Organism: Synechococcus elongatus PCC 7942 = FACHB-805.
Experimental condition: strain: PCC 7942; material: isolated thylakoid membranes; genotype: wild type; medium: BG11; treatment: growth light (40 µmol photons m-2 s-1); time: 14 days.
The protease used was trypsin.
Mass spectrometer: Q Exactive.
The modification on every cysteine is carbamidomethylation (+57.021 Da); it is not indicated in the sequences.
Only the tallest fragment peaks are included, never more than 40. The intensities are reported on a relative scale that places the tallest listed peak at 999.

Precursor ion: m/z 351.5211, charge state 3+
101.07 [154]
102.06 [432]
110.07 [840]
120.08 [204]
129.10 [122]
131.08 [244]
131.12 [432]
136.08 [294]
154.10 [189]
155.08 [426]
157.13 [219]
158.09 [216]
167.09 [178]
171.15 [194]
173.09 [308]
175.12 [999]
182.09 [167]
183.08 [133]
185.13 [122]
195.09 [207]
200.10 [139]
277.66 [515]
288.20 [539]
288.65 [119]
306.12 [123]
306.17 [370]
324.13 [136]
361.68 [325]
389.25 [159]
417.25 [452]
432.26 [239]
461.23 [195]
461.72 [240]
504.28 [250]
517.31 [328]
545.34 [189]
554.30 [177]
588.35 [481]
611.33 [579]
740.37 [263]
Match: LQAEGHELR (prob. 0.98)
Mods: none
Calculated monoisotopic mass: 1051.5411 Da
Share of listed intensity explained: 60%
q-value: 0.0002
Neutral mass: 1051.541 Da
Residues whose order the peaks leave open: L1-A3
Peak labels:
101.07 [154] <imm(Q)>
102.06 [432] <imm(E)>
110.07 [840] <imm(H)>
120.08 [204] <unknown>
129.10 [122] <unknown>
131.08 [244] <unknown>
131.12 [432] <unknown>
136.08 [294] <unknown>
154.10 [189] <unknown>
155.08 [426] <unknown>
157.13 [219] <unknown>
158.09 [216] <y1-NH3+>
167.09 [178] <int GH-CO>
171.15 [194] <unknown>
173.09 [308] <unknown>
175.12 [999] <y1+>
182.09 [167] <unknown>
183.08 [133] <unknown>
185.13 [122] <unknown>
195.09 [207] <int GH>
200.10 [139] <int QA>
277.66 [515] <y4++>
288.20 [539] <y2+>
288.65 [119] <unknown>
306.12 [123] <int EGH-H2O>
306.17 [370] <y5++>
324.13 [136] <int EGH>
361.68 [325] <y6-H2O++>
389.25 [159] <unknown>
417.25 [452] <y3+>
432.26 [239] <unknown>
461.23 [195] <y8-H2O++>
461.72 [240] <y8-NH3++>
504.28 [250] <unknown>
517.31 [328] <unknown>
545.34 [189] <unknown>
554.30 [177] <y4+>
588.35 [481] <unknown>
611.33 [579] <y5+>
740.37 [263] <y6+>